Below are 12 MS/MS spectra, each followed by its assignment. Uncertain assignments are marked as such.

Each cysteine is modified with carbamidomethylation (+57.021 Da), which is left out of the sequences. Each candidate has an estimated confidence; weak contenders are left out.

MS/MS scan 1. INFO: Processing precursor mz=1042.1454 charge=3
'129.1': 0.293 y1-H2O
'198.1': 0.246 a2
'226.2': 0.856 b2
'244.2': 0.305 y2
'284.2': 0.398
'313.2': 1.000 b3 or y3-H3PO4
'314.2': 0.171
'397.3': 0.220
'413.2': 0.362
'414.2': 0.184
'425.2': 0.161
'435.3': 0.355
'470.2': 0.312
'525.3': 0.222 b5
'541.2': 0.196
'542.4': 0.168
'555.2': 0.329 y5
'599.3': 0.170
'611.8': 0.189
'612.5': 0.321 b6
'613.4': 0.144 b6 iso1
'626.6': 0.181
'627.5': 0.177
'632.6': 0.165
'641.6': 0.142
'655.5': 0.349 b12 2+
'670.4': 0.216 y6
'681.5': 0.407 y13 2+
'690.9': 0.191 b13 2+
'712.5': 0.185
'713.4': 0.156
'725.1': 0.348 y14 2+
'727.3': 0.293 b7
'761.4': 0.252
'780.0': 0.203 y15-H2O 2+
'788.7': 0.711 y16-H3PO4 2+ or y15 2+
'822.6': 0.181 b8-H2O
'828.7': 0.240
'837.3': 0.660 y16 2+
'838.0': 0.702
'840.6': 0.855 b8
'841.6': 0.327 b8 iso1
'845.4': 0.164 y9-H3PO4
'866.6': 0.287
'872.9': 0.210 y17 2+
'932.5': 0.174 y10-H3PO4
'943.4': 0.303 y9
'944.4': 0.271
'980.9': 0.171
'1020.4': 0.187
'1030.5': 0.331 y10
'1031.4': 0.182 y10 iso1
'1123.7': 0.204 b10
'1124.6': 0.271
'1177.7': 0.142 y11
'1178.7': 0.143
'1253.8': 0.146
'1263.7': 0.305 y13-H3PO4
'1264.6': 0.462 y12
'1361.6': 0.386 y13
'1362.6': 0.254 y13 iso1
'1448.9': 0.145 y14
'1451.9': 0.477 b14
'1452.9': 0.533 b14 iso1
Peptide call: KPSLVSDLPWEGAAPQSPSFSGSEDSGS(+79.97)PK
Assignment confidence: 0.75
Other possibilities: KPSLVSDLPWEGAAPQSPSFSGSEDS(+79.97)GSPK (prob. 0.20)
Too few site-determining ions to place the modification firmly.

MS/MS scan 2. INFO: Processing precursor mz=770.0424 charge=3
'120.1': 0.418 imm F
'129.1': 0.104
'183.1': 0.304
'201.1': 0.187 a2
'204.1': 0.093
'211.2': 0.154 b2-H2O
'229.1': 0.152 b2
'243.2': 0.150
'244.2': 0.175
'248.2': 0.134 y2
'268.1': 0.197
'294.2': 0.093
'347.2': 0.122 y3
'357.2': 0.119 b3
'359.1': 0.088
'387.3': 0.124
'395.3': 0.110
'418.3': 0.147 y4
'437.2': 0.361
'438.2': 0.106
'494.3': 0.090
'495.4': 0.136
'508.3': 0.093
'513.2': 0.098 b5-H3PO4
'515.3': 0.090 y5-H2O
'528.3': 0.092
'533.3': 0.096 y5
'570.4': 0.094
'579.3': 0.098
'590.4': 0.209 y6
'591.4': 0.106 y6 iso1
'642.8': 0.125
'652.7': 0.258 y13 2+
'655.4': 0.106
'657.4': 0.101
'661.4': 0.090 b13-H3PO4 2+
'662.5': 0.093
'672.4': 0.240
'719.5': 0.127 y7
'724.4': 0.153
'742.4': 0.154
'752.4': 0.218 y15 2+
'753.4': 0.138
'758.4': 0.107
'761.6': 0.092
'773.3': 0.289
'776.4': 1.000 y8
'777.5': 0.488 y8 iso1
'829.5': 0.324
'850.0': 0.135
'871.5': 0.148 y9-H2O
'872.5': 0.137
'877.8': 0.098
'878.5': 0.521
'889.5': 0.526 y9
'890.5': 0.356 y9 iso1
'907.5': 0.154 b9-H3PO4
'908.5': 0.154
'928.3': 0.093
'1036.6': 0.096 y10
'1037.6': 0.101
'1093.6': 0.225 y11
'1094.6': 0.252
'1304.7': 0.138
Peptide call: DLQSS(+79.97)PPSLPLGFLGEGDAVTK
Assignment confidence: 0.80
Other possibilities: DLQS(+79.97)SPPSLPLGFLGEGDAVTK (prob. 0.15)
Too few site-determining ions to place the modification firmly.

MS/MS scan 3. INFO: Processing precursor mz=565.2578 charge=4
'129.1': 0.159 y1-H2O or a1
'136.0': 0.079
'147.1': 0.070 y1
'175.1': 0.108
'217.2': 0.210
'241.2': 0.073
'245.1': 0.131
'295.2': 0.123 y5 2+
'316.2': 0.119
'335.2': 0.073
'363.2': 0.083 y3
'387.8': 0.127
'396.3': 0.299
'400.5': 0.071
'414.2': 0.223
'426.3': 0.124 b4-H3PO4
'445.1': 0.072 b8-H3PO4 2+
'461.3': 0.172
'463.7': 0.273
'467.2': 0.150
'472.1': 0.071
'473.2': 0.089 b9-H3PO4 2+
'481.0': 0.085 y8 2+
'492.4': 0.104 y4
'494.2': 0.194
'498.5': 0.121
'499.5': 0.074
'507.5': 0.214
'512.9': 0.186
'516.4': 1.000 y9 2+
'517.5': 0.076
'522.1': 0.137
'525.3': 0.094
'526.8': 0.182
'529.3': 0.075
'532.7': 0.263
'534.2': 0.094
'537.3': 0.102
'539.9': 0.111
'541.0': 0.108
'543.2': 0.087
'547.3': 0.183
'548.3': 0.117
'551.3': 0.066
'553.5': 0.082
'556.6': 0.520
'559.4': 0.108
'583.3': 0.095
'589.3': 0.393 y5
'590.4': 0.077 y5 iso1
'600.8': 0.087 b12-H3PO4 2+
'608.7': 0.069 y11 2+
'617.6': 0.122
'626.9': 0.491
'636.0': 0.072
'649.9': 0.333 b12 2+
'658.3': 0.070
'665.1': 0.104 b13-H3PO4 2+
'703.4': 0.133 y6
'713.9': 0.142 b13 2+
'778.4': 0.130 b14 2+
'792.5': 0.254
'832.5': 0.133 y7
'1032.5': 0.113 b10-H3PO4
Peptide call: RSS(+79.97)LPLDHGSPAQENPESEK
Assignment confidence: 0.65
Other possibilities: RS(+79.97)SLPLDHGSPAQENPESEK (prob. 0.35)
Too few site-determining ions to place the modification firmly.

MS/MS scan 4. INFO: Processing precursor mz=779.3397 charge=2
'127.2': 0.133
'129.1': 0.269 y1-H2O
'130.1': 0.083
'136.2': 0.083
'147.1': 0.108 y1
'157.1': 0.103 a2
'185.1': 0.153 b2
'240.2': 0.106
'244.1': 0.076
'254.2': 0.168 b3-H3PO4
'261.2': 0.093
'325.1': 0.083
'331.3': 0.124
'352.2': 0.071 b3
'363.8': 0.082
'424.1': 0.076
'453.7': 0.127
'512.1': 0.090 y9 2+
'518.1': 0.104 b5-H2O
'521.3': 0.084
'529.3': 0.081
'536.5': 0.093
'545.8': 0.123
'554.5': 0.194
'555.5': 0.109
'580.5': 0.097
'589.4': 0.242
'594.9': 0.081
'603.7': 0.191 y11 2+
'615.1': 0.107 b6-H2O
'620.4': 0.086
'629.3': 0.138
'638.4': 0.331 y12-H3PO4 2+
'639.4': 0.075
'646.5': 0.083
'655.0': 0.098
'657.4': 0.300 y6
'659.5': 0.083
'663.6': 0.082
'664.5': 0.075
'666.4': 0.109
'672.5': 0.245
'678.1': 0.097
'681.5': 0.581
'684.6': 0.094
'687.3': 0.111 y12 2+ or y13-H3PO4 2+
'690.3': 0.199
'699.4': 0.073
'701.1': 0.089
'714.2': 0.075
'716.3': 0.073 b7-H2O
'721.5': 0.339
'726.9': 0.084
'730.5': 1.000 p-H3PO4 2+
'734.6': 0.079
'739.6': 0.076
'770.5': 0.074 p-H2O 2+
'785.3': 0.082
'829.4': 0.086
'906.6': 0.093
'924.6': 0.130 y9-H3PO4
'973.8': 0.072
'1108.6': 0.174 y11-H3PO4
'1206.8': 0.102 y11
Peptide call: SPS(+79.97)PSPTS(+79.97)PGSLRK
Assignment confidence: 0.90
Calculated mass: 1556.6637 Da
Share of listed intensity explained: 41%
Backbone bonds with an ion: 5 of 13

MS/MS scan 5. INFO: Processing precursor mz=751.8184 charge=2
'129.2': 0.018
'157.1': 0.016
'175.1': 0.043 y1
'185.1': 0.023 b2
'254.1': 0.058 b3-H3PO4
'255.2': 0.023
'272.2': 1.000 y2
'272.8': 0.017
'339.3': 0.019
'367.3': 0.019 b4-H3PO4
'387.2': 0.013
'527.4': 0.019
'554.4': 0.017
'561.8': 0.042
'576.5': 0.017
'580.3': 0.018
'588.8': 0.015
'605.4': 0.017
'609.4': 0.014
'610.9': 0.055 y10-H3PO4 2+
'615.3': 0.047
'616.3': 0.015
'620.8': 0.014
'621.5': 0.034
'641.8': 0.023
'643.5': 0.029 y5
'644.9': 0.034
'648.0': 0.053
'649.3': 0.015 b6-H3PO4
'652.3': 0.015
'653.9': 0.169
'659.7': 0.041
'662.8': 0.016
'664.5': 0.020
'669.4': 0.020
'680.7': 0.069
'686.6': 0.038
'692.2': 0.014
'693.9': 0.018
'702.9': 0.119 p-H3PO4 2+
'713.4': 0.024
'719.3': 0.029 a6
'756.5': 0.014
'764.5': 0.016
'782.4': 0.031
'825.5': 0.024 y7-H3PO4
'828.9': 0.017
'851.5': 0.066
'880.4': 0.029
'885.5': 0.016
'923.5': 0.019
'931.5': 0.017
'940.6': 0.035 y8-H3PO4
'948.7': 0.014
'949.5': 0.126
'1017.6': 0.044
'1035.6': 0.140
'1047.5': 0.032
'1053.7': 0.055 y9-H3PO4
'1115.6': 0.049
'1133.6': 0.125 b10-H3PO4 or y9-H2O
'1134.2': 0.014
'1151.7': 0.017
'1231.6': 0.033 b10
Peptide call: SPS(+79.97)IDS(+79.97)IQKDPR
Assignment confidence: 0.98
Calculated mass: 1501.6215 Da
Share of listed intensity explained: 51%
Backbone bonds with an ion: 4 of 11

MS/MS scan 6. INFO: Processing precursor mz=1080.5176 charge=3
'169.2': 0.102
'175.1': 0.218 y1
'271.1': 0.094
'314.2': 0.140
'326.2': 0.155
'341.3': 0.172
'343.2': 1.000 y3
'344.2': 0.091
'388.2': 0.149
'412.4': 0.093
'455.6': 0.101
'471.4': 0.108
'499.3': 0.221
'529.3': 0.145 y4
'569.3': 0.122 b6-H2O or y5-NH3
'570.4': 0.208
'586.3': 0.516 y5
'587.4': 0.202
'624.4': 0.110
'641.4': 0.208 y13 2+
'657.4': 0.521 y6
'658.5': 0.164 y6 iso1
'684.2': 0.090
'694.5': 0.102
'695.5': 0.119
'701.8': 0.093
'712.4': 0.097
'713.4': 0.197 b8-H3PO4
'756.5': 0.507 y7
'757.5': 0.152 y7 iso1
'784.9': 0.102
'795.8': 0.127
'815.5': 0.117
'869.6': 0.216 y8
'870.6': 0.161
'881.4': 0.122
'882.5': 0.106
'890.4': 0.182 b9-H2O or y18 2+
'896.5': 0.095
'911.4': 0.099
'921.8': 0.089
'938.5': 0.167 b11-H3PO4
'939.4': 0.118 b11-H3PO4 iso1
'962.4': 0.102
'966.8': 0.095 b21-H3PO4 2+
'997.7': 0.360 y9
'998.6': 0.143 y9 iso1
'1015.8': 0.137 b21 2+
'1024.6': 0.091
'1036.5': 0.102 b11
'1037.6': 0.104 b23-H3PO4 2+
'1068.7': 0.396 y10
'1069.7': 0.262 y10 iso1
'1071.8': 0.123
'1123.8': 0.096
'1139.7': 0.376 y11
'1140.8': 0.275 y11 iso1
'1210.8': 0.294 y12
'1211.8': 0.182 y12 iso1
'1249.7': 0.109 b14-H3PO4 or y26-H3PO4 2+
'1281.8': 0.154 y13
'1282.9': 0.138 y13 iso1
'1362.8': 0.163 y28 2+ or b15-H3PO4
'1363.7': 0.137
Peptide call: TLDGEAGS(+79.97)PAGPDVLPTDGQAAAAQLVAGWPAR
Assignment confidence: 0.80
Other possibilities: T(+79.97)LDGEAGSPAGPDVLPTDGQAAAAQLVAGWPAR (prob. 0.15)
Too few site-determining ions to place the modification firmly.

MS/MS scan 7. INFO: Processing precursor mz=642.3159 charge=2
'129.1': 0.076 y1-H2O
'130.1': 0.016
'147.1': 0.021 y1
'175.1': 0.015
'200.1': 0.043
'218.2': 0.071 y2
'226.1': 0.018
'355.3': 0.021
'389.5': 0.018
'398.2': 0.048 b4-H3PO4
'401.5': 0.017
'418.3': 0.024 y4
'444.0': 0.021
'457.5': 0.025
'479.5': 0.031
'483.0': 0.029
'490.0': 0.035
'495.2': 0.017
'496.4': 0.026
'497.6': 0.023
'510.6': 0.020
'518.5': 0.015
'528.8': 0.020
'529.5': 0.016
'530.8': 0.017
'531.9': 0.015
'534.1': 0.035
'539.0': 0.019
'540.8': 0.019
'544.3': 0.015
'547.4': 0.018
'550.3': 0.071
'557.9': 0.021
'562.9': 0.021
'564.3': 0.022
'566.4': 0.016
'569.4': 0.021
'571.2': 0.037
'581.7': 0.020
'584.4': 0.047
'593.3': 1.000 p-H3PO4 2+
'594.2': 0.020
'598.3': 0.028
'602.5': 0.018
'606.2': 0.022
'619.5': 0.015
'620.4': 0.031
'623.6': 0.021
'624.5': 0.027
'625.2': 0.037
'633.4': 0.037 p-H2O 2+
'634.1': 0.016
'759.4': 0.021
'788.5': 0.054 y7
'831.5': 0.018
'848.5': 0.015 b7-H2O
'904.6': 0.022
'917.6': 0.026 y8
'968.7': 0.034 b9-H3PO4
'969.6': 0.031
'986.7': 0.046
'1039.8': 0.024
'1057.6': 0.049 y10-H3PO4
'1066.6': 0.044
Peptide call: KAS(+79.97)EIKEAEAK
Assignment confidence: 0.99
Calculated mass: 1282.6170 Da
Share of listed intensity explained: 53%
Backbone bonds with an ion: 5 of 10

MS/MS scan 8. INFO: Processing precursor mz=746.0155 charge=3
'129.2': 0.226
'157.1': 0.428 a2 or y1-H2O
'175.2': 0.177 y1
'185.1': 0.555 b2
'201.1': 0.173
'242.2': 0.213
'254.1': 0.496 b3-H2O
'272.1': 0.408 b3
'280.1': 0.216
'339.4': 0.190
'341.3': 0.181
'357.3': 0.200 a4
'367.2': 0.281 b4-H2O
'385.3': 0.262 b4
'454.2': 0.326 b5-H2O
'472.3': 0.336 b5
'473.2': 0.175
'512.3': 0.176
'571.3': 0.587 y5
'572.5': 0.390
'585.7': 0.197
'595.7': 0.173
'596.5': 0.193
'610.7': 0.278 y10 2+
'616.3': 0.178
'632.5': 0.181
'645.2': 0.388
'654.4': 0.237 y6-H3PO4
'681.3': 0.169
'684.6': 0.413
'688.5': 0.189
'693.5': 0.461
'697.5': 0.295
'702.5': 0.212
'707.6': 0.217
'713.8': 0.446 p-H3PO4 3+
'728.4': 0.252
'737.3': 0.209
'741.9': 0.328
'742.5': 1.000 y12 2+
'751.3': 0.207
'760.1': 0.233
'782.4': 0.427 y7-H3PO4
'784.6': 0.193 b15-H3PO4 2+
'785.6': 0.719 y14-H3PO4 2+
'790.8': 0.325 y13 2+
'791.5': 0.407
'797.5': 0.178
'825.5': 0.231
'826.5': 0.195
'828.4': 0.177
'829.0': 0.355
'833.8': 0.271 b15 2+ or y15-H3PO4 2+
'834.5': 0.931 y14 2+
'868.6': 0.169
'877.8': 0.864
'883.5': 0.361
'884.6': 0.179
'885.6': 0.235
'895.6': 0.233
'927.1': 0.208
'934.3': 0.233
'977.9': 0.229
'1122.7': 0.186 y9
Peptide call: SPSLSPSPPS(+79.97)PLEKT(+79.97)PLGER
Assignment confidence: 0.98
Calculated mass: 2235.0225 Da
Share of listed intensity explained: 46%
Backbone bonds with an ion: 11 of 19

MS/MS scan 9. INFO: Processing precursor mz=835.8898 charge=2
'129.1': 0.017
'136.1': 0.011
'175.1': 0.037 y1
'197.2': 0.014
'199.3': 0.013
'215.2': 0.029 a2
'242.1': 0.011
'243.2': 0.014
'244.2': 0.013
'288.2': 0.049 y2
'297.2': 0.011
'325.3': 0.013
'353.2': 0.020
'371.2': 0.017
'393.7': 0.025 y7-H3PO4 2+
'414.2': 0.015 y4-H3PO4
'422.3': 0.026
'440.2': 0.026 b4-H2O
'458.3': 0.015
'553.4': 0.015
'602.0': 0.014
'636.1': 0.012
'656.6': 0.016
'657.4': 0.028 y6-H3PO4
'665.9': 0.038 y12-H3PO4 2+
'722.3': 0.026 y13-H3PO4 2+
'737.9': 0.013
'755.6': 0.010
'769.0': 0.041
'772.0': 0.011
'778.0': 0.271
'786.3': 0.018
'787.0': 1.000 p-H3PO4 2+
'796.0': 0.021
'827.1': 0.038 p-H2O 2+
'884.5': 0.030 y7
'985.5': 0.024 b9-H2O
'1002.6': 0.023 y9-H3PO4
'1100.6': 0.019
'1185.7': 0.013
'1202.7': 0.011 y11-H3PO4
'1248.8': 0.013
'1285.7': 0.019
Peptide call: EIQSITDESRGS(+79.97)IR
Assignment confidence: 0.60
Other possibilities: EIQSITDES(+79.97)RGSIR (prob. 0.35)
Too few site-determining ions to place the modification firmly.

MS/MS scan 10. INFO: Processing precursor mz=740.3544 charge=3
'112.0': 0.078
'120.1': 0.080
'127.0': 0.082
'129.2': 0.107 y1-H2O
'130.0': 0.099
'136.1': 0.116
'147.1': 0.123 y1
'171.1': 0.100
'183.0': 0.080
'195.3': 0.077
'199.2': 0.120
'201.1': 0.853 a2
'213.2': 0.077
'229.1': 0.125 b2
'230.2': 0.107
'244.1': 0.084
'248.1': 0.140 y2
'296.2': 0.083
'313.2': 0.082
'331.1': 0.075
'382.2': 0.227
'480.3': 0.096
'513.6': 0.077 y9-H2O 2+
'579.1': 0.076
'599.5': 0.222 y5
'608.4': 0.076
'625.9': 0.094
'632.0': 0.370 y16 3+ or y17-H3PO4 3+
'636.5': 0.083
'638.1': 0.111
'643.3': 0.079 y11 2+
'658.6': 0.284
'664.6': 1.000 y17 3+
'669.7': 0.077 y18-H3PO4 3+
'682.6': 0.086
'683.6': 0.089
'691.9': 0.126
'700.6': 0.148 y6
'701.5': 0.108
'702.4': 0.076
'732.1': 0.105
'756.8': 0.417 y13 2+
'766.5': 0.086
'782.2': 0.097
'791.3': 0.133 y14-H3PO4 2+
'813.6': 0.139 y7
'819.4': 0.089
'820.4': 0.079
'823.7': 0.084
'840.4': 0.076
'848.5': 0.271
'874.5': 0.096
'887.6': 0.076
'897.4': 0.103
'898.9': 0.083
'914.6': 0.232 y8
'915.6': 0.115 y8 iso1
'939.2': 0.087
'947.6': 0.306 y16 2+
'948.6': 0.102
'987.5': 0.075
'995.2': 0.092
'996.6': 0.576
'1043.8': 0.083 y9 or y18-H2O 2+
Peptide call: DIPTNS(+79.97)PELEETLTHTITK
Assignment confidence: 0.95
Calculated mass: 2218.0406 Da
Share of listed intensity explained: 48%
Backbone bonds with an ion: 10 of 18

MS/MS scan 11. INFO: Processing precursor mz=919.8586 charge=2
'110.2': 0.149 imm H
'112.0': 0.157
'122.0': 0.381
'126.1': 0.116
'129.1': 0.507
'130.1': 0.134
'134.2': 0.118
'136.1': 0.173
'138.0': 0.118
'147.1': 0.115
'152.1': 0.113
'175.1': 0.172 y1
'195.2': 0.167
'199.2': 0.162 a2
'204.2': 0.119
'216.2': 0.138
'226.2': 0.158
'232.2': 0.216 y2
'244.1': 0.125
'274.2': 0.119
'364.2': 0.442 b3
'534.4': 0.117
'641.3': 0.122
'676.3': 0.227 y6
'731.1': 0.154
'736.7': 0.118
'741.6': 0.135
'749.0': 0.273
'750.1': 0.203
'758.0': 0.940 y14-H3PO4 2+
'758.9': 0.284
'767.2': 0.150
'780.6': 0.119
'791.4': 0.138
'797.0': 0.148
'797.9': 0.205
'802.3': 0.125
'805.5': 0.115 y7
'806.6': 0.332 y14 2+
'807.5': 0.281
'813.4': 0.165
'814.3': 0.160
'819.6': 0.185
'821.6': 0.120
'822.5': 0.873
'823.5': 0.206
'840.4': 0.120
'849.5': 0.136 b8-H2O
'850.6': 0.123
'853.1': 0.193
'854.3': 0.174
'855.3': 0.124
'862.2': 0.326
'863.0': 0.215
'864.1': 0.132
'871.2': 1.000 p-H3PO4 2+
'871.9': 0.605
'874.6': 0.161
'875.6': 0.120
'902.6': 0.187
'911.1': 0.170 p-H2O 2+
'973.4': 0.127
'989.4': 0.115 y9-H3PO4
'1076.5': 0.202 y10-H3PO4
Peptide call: LIHGEDSDS(+79.97)EGEEEGR
Assignment confidence: 0.85
Other possibilities: LIHGEDS(+79.97)DSEGEEEGR (prob. 0.15)
Too few site-determining ions to place the modification firmly.
Calculated mass: 1837.7003 Da
Share of listed intensity explained: 31%
Backbone bonds with an ion: 6 of 15

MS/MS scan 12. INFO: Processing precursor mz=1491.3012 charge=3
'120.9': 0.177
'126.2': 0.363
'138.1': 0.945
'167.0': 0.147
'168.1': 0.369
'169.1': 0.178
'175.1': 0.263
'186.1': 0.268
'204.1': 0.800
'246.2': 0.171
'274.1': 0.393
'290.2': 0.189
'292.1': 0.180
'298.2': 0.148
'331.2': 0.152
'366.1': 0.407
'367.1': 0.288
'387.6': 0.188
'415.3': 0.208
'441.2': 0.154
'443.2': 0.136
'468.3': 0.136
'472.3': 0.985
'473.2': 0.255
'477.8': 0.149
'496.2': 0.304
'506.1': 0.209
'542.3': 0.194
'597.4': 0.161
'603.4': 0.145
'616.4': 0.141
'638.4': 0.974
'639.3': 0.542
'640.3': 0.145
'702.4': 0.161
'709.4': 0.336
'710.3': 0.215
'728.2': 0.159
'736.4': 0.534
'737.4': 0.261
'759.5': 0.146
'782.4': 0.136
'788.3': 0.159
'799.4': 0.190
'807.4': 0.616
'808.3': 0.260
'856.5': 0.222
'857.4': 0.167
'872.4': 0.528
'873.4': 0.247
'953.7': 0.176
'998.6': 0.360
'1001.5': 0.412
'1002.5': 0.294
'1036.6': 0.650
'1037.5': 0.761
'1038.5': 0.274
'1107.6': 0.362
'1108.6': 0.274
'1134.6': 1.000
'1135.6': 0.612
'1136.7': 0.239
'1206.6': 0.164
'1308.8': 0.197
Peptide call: none found

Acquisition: The sample originates from Homo sapiens. The data come from Orbitrap Fusion Lumos. MS2 resolution: low (0.5 m/z tolerance).